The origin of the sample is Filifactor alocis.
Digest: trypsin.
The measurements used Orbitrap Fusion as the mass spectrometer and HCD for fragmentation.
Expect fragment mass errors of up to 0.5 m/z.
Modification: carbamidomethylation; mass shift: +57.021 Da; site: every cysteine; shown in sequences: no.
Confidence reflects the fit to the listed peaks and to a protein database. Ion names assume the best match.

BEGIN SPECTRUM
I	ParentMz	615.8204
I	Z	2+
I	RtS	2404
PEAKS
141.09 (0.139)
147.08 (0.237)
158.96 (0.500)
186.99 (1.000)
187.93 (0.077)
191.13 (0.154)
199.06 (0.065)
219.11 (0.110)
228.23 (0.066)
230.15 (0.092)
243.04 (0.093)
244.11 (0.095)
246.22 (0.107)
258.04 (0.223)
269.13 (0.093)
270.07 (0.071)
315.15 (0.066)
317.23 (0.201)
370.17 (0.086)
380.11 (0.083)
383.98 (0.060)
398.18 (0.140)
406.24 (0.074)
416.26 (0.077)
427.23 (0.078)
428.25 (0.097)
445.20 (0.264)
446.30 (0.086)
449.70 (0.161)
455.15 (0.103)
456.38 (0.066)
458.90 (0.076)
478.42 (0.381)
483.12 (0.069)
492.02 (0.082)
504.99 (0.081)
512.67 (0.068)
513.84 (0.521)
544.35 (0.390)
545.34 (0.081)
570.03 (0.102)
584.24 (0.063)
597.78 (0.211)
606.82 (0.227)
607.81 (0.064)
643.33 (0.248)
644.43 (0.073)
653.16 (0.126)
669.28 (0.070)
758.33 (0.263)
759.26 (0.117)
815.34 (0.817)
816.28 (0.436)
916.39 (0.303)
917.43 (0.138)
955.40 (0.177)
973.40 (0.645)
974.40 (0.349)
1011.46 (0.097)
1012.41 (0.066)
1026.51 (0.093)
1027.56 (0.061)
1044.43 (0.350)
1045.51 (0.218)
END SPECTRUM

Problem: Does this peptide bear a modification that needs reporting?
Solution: No.

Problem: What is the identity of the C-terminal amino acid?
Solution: K, that is, lysine.

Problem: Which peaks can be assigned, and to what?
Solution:
y1: 147.08
y2: 246.22
y3: 317.23
y4: 445.20
y5: 544.35
y6: 643.33
y7: 758.33
y8: 815.34
y9: 916.39
y9²⁺: 458.90
y10: 973.40
y11: 1044.43
b2: 186.99
b3: 258.04
b4: 315.15
b5: 416.26
y2-H2O: 228.23
y4-H2O: 427.23
y4-NH3: 428.25
y10-H2O: 955.40
y11-H2O: 1026.51
y11-H2O²⁺: 513.84
b5-H2O: 398.18
b6-H2O: 455.15
b8-H2O: 669.28
a2: 158.96
a3: 230.15
prec-H2O²⁺: 606.82
y4 13C: 446.30
y5 13C: 545.34
y6 13C: 644.43
y7 13C: 759.26
y8 13C: 816.28
y9 13C: 917.43
y10 13C: 974.40
y11 13C: 1045.51

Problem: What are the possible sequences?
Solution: {"GEAGTGDVVQAVK": "99%"}

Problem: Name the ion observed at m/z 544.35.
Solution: mz=544.35; ion=y5; description=the last 5 residues (VQAVK), charge 1+

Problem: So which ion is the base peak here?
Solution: Ion: b2. m/z: 186.99. Corresponds to the first 2 residues (GE), charge 1+.

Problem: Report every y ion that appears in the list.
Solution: y1, y2, y3, y4, y5, y6, y7, y8, y9, y10 and y11.